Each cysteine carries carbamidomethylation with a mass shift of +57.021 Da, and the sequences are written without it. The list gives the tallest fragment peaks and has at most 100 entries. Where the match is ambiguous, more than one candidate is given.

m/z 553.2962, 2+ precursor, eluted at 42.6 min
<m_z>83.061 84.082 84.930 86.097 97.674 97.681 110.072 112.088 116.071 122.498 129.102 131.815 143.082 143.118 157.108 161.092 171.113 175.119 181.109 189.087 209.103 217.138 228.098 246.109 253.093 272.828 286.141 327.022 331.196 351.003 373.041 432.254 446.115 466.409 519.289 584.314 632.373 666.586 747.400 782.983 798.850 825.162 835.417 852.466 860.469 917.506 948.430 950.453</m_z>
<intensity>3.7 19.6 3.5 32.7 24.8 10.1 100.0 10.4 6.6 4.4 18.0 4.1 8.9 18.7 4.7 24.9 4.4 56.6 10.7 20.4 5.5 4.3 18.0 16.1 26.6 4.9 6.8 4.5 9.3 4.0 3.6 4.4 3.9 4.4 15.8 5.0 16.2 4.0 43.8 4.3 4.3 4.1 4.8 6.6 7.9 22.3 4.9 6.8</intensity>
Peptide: TSGIDLSKER
How sure: secure, 99%
Lower-ranked matches: -
Modifications: none
Chemical formula: C45H80N14O18
Calculated mass: 1104.5775 Da
Intensity explained: 51%
Cleavages seen: 7 of 9
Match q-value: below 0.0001
Residues whose order the peaks leave open: T1-S2, K8-E9
Peak identities: y1 175.12, y6 747.40, immonium L/I 86.10, a2 161.09, y8 917.51, b2 189.09, immonium K-NH3 84.08, internal GI-CO 143.12, b3-H2O 228.10, y5 632.37, b3 246.11, y4 519.29, immonium R-NH3 112.09, internal GID 286.14, y1-H2O 157.11, y3 432.25, internal GI 171.11

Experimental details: Organisms in this study: Leishmania tarentolae and Trypanosoma cruzi cruzi. Proteins were cut into peptides with trypsin. Precursors were fragmented using HCD; instrument: Q Exactive.